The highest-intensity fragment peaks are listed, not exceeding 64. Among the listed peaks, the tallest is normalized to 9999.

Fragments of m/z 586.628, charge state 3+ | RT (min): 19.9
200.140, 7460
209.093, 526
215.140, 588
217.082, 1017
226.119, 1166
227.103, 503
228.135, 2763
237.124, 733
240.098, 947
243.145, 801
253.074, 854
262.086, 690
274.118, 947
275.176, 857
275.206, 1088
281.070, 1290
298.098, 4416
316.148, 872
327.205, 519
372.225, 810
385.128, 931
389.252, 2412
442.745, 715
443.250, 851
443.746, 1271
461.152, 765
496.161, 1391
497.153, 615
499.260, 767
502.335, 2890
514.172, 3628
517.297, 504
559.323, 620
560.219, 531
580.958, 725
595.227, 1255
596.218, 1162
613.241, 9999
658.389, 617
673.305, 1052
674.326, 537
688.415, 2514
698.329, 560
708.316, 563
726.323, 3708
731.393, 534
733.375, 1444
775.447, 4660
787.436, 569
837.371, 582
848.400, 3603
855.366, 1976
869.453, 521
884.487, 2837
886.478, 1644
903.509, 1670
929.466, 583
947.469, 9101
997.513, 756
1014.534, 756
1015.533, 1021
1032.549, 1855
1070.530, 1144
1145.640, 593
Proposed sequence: C[Carbamidomethyl]HSEVIEQSWLNKK
Conf.: secure, 99%
Mods: carbamidomethylation on C1
Chemical formula: C76H120N22O24S
Calculated mass: 1756.8567 Da
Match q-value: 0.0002
From protein: LOW QUALITY PROTEIN: uncharacterized protein LOC113519879 (LOC113519879, A0ABM3MZ11)
Precursor neutral mass: 1756.862 Da
Residues the ladder does not order: C1-H2
Explained peaks: 275.206 (y2 +KK), 389.252 (y3 +N), 502.335 (y4 +L), 688.415 (y5 +W), 775.447 (y6 +S), 903.509 (y7 +Q), 1032.549 (y8 +E), 1145.640 (y9 +I), 298.098 (b2 +C[Carbamidomethyl]H), 385.128 (b3 +S), 514.172 (b4 +E), 613.241 (b5 +V), 726.323 (b6 +I), 855.366 (b7 +E), 372.225 (y3-NH3), 886.478 (y7-NH3), 443.250 (y7-H2O++), 443.746 (y7-NH3++), 1014.534 (y8-H2O), 496.161 (b4-H2O), 595.227 (b5-H2O), 708.316 (b6-H2O), 698.329 (a6), 580.958 (prec-NH3+++), 200.140 (internal-LN-CO), 217.082 (internal-SE), 228.135 (internal-LN), 243.145 (internal-NK), 274.118 (internal-SW), 316.148 (internal-SEV)

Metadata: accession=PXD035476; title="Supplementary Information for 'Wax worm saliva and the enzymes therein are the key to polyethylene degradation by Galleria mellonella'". In terms of species, the sample is from Galleria mellonella. Conditions of this sample: material: saliva; time: larva; medium: beeswax. Protease: trypsin. Data were collected on Q Exactive HF.